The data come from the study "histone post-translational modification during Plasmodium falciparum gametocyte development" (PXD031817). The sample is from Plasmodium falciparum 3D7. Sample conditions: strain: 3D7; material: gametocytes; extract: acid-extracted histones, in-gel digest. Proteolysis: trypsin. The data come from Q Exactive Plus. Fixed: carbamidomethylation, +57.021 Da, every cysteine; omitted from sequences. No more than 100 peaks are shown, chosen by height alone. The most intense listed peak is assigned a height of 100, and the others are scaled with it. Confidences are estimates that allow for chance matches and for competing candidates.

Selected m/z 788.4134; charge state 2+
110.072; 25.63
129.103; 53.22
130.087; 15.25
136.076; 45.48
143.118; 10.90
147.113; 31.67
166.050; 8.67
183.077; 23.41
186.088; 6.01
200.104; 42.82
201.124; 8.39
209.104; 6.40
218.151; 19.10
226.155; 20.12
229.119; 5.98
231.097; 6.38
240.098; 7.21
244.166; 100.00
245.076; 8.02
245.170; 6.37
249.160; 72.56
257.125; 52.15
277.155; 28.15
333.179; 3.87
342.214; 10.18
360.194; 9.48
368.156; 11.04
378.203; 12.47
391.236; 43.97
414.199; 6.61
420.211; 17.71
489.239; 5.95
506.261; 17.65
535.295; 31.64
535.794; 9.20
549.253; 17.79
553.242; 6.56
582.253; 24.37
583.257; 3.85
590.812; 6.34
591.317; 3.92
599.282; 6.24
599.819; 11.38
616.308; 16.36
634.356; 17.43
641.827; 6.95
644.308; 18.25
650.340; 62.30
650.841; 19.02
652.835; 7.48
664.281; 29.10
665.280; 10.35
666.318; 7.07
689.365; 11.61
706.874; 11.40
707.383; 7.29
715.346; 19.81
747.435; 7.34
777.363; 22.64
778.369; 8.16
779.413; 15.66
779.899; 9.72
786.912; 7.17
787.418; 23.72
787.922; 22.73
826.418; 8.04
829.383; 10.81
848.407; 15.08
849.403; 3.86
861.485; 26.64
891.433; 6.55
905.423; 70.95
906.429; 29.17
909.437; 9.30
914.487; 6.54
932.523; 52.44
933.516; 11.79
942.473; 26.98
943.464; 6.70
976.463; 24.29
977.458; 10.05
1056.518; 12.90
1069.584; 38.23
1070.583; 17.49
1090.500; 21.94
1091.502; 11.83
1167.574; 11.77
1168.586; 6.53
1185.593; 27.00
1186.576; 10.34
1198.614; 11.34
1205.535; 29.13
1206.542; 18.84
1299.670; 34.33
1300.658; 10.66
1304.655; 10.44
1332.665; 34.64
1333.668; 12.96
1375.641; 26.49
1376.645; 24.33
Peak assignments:
ion	m/z
y2	244.166
a2	249.160
y11++	650.340
y1-H2O	129.103
y8	932.523
Y immonium	136.076
y3	391.236
y9	1069.584
b11	1332.665
y11	1299.670
y1	147.113
y9++	535.295
b2	277.155
b10	1185.593
b8	942.473
y7	861.485
H immonium	110.072
y2-H2O	226.155
b6	715.346
y11++ isotope	650.841
b5	644.308
y4	506.261
y9 isotope	1070.583
y5	634.356
a5	616.308
prec-H2O++	779.413
y1-NH3	130.087
b11 isotope	1333.668
b3	378.203
b10-H2O	1167.574
y12++	706.874
y10++	599.819
y10	1198.614
int. TEH	368.156
b7	829.383
prec-NH3++	779.899
b3-H2O	360.194
y9++ isotope	535.794
y6	747.435
y11-NH3++	641.827
b10-H2O isotope	1168.586
int. HA	209.104
int. TE	231.097
y2 isotope	245.170
y10-H2O++	590.812
int. AN	186.088
b4-H2O	489.239
y10-H2O++ isotope	591.317
Candidate sequences: {"YITEHANIKDFPK": "99%"}
Mods: none
Share of listed intensity explained: 57%
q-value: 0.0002
Order not fixed by the main ion series: none